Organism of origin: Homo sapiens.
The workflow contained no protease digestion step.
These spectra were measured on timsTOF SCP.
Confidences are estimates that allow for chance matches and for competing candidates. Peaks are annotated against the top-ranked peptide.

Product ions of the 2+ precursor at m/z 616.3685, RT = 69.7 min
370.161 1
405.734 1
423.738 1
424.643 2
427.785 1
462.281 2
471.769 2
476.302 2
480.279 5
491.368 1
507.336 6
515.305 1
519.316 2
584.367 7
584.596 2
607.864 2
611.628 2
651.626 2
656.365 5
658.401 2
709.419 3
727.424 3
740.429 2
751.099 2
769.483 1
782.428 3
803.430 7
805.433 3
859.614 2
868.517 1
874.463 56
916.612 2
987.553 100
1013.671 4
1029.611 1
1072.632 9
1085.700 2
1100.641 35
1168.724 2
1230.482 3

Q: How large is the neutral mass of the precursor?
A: A neutral mass of 1230.722 Da follows from (m/z − 1.00728) × 2.

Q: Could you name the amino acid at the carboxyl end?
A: Leucine or isoleucine, i.e. L/I.

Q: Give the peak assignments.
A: b9 (987.553), b8 (874.463), b10 (1100.641), p-CH4SO^2 (584.367), b7 (803.430), y9^2 (507.336), b6 (656.365), y9 (1013.671), p-NH3^2 (607.864), y8 (916.612)

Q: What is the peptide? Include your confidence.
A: M(ox)APARLFALLL [99%]

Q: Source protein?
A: Syndecan-4 (SDC4, P31431), residues 1 to 11.